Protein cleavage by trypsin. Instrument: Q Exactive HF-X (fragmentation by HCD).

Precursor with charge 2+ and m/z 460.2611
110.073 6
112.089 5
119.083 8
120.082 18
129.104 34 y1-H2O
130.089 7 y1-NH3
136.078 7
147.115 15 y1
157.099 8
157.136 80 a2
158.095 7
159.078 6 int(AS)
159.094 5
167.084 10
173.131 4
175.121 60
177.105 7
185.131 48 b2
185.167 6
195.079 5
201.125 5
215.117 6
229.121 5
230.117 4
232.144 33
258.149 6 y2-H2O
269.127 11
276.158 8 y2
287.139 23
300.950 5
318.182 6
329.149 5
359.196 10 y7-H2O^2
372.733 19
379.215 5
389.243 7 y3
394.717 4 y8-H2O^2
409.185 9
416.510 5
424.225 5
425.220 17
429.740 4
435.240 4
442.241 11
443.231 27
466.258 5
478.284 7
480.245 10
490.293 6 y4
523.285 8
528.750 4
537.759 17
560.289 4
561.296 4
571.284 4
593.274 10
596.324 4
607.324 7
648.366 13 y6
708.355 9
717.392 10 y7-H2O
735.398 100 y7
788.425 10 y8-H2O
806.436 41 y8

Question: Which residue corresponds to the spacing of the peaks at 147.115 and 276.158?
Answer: The step is 129.043; glutamate (E) has residue mass 129.043 and matches it.

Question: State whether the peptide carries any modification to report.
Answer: Nope.

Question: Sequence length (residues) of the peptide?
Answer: Number of residues: 9.

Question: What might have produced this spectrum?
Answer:
* LASGTTLEK (prob. 90%)

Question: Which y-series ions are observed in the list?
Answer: y1, y2, y3, y4, y6, y7 and y8.